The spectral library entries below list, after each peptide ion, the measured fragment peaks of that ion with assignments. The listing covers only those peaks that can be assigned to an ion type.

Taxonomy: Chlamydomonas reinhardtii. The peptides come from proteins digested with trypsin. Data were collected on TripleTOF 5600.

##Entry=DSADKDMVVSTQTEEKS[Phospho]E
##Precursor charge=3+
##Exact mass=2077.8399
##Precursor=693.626
#;MZ;rel_int;ion
1;130.050;20;y1-H2O
2;148.060;20;y1
3;203.065;20;b2
4;217.082;60;y2-H3PO4
5;345.170;40;y3-H3PO4
6;360.140;20;int. TEE
7;389.127;60;b4
8;443.154;60;y3
9;474.227;20;y4-H3PO4
10;481.227;20;b9^2+
11;488.201;20;int. QTEE
12;517.226;20;b5
13;603.265;40;y5-H3PO4
14;632.255;60;b6
15;701.244;20;y5
16;704.317;60;y6-H3PO4
17;763.286;60;b7
18;844.363;40;b8-H2O
19;862.362;100;b8
20;961.443;60;b9
P(correct): 0.99

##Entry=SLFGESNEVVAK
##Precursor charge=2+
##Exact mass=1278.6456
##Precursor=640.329
#;MZ;rel_int;ion
1;120.082;49;immonium F
2;173.129;100;a2
3;201.121;33;b2
4;317.215;33;y3
5;416.282;16;y4
6;516.238;16;b5-H2O
7;540.275;33;y10^2+
8;659.379;16;y6
9;729.371;16;y7-NH3
10;746.415;33;y7
11;932.465;49;y9
12;1062.524;16;b10
13;1079.546;49;y10
P(correct): 0.99

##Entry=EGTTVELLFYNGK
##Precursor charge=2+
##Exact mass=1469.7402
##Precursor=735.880
#;MZ;rel_int;ion
1;120.079;20;immonium F
2;159.075;20;a2
3;301.145;20;y3-NH3
4;318.181;40;y3
5;335.137;20;int. YNG
6;371.155;20;b4-H2O
7;470.221;20;b5-H2O
8;481.247;100;y4
9;599.265;20;b6-H2O
10;611.289;20;y5-NH3
11;628.312;60;y5
12;741.396;20;y6
13;854.482;60;y7
14;983.517;40;y8
15;1183.646;20;y10
P(correct): 0.99